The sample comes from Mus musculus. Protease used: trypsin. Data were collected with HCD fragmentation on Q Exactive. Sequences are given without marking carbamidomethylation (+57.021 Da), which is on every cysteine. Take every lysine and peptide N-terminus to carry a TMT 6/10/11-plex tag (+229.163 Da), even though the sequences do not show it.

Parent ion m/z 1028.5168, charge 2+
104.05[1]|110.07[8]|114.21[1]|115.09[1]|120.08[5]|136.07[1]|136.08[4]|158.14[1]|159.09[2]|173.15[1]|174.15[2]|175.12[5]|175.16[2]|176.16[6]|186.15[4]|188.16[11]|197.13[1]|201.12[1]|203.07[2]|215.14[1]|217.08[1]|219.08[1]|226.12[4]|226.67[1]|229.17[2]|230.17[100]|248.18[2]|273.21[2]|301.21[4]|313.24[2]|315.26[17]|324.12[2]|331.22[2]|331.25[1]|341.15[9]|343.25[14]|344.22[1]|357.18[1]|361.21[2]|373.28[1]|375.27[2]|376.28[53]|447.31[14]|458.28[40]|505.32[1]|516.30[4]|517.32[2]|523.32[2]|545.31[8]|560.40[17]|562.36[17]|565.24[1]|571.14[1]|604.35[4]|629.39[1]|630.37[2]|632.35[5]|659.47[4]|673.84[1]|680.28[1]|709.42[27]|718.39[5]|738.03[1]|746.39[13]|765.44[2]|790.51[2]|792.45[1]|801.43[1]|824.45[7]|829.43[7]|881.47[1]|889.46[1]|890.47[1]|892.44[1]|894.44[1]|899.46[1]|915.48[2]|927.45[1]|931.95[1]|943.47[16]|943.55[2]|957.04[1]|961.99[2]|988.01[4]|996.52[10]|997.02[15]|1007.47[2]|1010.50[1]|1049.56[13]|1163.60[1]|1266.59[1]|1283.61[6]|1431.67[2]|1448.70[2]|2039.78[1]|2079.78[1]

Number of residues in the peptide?
It has 13 residues.

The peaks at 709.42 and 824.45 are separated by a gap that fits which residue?
Taking the difference yields 115.03, in agreement with aspartate (D), residue mass 115.03.

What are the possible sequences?
IDSSNM(ox)NPQDFWK
Conf.: 0.99
Not ruled out: n/a

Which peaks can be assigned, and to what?
104.05 is imm(M), 120.08 is imm(F), 159.09 is imm(W), 230.17 is cleaved tag, 315.26 is a1, 341.15 is int PQD, 343.25 is b1, 376.28 is y1, 458.28 is b2, 517.32 is a3, 545.31 is b3, 562.36 is y2, 604.35 is a4, 632.35 is b4, 709.42 is y3, 718.39 is a5, 746.39 is b5, 824.45 is y4, 829.43 is b6-CH4SO, 943.47 is b7-CH4SO, 996.52 is parent-CH4SO^2, 997.02 is parent-CH4SO^2 iso1, 1007.47 is b7, 1049.56 is y6, 1163.60 is y7, 1283.61 is b10-CH4SO

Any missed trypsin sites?
Zero.